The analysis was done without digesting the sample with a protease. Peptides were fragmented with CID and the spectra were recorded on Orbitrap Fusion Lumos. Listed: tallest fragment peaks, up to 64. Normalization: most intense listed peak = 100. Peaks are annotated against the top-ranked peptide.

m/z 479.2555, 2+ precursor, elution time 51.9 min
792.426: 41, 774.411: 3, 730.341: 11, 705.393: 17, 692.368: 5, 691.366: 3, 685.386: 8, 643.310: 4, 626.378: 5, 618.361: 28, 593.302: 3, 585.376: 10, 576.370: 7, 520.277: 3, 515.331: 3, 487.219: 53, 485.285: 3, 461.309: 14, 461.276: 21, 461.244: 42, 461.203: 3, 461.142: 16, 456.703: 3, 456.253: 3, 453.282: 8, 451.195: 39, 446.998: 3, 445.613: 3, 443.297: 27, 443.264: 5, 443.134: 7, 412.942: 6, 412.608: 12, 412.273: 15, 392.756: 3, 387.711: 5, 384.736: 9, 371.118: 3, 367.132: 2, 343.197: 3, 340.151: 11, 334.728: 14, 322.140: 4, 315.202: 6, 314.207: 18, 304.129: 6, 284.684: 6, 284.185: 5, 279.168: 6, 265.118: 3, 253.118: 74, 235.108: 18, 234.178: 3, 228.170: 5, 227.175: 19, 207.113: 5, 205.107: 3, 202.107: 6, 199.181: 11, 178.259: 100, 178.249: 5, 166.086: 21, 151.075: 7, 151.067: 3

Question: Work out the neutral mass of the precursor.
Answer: Applying (m/z − 1.00728) × 2 yields 956.496 Da.

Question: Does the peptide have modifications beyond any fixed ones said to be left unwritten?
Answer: Modifications to report: none.

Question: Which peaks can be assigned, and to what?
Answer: 253.118 = y2, 487.219 = y4, 792.426 = b8, 618.361 = b6, 166.086 = y1, 235.108 = y2-H2O, 705.393 = b7, 730.341 = y7, 340.151 = y3, 453.282 = b5-H2O, 315.202 = b3, 228.170 = b2, 387.711 = b8-H2O^2, 322.140 = y3-H2O, 643.310 = y6, 774.411 = b8-H2O, 343.197 = internal VSGV

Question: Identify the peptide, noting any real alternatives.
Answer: KVSGVFSSF, 0.99